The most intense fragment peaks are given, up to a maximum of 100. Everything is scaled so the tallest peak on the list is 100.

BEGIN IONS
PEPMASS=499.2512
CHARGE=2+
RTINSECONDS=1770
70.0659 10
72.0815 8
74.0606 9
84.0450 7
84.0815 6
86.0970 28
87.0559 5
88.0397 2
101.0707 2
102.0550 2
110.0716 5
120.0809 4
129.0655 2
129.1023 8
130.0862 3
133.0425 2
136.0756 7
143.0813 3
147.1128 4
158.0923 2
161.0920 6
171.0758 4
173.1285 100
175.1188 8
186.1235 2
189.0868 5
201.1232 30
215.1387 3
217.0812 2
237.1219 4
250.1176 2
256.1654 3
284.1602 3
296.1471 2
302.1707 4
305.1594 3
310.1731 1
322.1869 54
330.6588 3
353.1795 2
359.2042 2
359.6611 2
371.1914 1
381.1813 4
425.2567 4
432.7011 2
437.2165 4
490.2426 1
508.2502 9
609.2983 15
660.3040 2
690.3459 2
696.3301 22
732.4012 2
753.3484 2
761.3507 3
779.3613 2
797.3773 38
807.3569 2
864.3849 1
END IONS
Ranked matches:
1. SLTSTADFR	high, 99%
Monoisotopic mass: 996.4876 Da
Precursor error: +0.2 ppm
Bonds covered: 7 of 8
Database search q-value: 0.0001
Species: Toxoplasma gondii
Order taken from the database: S1-L2
Identified fragments:
y1+	175.1188
y2+	322.1869
y3+	437.2165
y4+	508.2502
y5+	609.2983
y6+	696.3301
y7+	797.3773
b2+	201.1232
b3+	302.1707
y1-NH3+	158.0923
y2-NH3+	305.1594
y4-H2O+	490.2426
y5-H2O++	296.1471
y7-H2O+	779.3613
b3-H2O+	284.1602
b4-H2O+	371.1914
a2+	173.1285
int. TS-CO	161.0920
int. TS-H2O	171.0758
int. TS	189.0868
int. LT	215.1387
immonium T	74.0606
immonium L/I	86.0970
immonium D	88.0397
immonium F	120.0809

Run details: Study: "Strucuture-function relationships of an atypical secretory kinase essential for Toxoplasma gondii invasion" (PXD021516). This sample is of Toxoplasma gondii GT1 origin. RON4 immunoprecipitate run into SDS-PAGE gel, in-gel trypsin digestion, nanoLC (Easy nLC 1000, C18) on Q Exactive Plus Orbitrap. The digest was prepared with trypsin. MS used: Q Exactive Plus.